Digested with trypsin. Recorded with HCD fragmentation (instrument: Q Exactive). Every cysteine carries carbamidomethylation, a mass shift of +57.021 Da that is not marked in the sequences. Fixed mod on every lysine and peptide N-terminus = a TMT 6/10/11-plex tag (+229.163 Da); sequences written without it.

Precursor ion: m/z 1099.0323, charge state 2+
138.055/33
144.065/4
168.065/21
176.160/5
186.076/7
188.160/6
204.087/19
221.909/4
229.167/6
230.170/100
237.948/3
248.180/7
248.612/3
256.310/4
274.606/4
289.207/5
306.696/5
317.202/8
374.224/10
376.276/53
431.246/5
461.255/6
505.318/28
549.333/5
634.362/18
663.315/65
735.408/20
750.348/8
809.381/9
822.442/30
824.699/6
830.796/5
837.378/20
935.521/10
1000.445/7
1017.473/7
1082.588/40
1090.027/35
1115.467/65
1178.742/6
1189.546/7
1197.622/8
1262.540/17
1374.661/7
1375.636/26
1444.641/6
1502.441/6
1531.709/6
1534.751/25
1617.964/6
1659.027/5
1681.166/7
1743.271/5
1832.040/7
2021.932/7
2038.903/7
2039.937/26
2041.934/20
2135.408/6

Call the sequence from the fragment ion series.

Converting the precursor at m/z 1099.0323 (2+) to neutral mass gives 2196.050 Da.

Here is the y series, read from the C-terminus and starting from water plus a proton (19.018):
y1 376.276: +357.258 = K(+229.16)
y2 505.318: +129.042 = E
y3 634.362: +129.044 = E
y4 735.408: +101.046 = T
y5 822.442: +87.034 = S
y6 935.521: +113.079 = L/I
y7 1082.588: +147.067 = F
y8 1197.622: +115.034 = D
y(n) 1534.751: +337.129 = a gap, left open
Whole peptide (MH+) minus the last y ion: 662.31 = a gap, left open

The b-ion series, read from the N-terminus, with a start of 1.007 (one proton):
b1 317.202: +316.195 = S with the terminal +229.16
b2 374.224: +57.022 = G
b3 461.255: +87.031 = S
b5 663.315: +202.060 = maybe A + M, or D + S; order not shown
b6 750.348: +87.033 = S
b7 837.378: +87.030 = S
b8 1000.445: +163.067 = Y
b9 1115.467: +115.022 = D
b10 1262.540: +147.073 = F
b11 1375.636: +113.096 = L/I

The steps fix SGS(202.060 Da)SSYDFLSTEEK, where a mass stands for residues that they leave open. L stands for leucine or isoleucine, which have the same mass.

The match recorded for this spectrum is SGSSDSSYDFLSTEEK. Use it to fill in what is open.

- SD: calculated 202.059, observed 202.060
Whole peptide: calculated 2196.048 Da, measured 2196.050.

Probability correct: 0.99
Peak assignments: 230.170 intact tag, 663.315 b_5, 1115.467 b_9, 376.276 y_1, 1082.588 y_7, 1090.027 precursor-H2O²⁺, 822.442 y_5, 505.318 y_2, 1375.636 b_11, 1534.751 y_11, 837.378 b_7, 735.408 y_4, 634.362 y_3, 1262.540 b_10, 374.224 b_2, 935.521 y_6, 809.381 a_7, 1197.622 y_8, 317.202 b_1, 750.348 b_6, 1000.445 b_8, 461.255 b_3, 1444.641 b_12-H2O, 289.207 a_1